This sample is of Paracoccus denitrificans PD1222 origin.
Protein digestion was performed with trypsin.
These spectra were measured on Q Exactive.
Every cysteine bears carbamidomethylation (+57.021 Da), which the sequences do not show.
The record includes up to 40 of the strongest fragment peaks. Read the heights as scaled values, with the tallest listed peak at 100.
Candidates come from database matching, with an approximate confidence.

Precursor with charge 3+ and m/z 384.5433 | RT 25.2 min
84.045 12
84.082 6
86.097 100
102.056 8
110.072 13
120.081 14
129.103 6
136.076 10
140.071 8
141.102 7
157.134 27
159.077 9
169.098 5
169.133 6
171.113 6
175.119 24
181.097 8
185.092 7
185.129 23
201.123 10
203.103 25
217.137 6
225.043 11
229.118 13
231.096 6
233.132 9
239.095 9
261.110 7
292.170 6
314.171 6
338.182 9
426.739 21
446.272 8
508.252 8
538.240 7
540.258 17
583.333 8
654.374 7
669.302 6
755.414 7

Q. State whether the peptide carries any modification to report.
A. Modifications to report: none.

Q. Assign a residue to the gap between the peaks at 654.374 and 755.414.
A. The spacing of 101.040 matches threonine (T), whose residue mass is 101.048.

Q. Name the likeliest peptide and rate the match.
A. IDAPTAHALSR, secure

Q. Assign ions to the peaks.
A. y1+ = 175.119 | y4+ = 446.272 | y5+ = 583.333 | y5++ = 292.170 | y6+ = 654.374 | y7+ = 755.414 | y8++ = 426.739 | b2+ = 229.118 | a2+ = 201.123 | AP-CO internal = 141.102 | AL-CO internal = 157.134 | AP internal = 169.098 | AL internal = 185.129 | imm. L/I = 86.097 | imm. H = 110.072

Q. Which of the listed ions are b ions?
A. b2.

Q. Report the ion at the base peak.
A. m/z 86.097 represents imm. L/I, namely the immonium ion of leucine or isoleucine.